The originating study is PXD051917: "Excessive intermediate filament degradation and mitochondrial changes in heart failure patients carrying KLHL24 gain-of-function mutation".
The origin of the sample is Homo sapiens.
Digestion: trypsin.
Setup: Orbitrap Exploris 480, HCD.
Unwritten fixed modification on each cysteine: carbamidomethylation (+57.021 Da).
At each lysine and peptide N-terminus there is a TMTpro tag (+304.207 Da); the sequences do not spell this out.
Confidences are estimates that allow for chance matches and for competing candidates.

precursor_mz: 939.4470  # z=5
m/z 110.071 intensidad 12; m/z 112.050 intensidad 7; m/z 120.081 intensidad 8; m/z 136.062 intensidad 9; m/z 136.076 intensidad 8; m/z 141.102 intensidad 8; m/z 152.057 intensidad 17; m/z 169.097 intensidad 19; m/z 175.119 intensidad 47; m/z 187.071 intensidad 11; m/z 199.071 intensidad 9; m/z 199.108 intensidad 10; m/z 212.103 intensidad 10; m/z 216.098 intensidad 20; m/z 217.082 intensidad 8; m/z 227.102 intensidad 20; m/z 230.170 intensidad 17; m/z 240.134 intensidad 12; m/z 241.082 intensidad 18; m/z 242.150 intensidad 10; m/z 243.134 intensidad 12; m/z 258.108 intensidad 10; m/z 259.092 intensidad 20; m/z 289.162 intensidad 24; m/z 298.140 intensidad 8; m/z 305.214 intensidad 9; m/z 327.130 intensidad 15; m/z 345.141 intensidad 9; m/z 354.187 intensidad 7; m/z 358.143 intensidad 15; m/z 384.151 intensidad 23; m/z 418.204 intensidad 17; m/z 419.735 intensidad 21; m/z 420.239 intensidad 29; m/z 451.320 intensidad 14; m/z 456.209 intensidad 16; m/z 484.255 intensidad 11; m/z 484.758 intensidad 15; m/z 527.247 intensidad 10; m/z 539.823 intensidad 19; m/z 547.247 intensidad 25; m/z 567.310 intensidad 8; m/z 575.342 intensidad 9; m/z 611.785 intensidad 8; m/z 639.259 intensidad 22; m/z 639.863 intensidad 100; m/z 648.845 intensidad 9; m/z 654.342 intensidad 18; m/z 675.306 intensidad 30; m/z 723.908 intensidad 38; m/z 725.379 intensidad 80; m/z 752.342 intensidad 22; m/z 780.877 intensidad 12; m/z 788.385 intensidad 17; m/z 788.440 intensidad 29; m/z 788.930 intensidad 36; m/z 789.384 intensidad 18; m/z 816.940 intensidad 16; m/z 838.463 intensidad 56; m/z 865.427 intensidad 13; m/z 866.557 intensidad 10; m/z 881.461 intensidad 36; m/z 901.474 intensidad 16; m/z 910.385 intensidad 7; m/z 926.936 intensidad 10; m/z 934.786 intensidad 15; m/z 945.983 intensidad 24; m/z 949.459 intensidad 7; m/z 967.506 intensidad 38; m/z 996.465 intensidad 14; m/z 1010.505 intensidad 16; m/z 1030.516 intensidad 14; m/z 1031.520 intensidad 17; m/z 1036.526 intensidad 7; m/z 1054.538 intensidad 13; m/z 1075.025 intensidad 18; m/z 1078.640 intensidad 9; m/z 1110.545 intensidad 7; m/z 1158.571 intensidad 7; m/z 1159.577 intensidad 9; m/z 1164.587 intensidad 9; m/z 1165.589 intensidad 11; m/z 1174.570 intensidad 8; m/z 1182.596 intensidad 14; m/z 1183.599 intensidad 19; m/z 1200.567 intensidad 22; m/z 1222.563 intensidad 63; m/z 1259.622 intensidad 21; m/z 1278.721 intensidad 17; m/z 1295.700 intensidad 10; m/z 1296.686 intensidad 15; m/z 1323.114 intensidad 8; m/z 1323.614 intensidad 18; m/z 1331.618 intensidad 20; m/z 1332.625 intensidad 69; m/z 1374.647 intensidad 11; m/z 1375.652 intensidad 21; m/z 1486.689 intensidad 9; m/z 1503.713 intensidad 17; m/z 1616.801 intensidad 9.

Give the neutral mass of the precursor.
Take the m/z, subtract 1.00728, multiply what remains by 5, and you get 4692.199 Da.

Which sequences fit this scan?
KEPDAEPAEGEEEEAQPAATDAPNGDLTPEMILSMMDR (high)

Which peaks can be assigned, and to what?
175.119,y1
240.134,internal PAA
258.108,internal AEG
298.140,internal AEP
305.214,whole tag
358.143,internal PEM
384.151,internal PNGD
456.209,internal PAATD
527.247,internal PAATDA
539.823,b4++
575.342,b5++
611.785,y10++
639.259,y5
639.863,b6++
723.908,b8++
752.342,y6
816.940,b10++
865.427,y7
866.557,b2
881.461,b11++
945.983,b12++
996.465,y8
1010.505,b13++
1075.025,b14++
1078.640,b4
1110.545,b15++
1174.570,b16++
1222.563,y10
1278.721,b6
1323.614,y11

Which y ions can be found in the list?
y1, y5, y6, y7, y8, y10 and y11.

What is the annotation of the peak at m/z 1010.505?
The ion observed at m/z 1010.505 is b13++. It represents the first 13 residues (KEPDAEPAEGEEE), charge 2+.

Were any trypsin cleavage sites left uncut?
1, located after K1.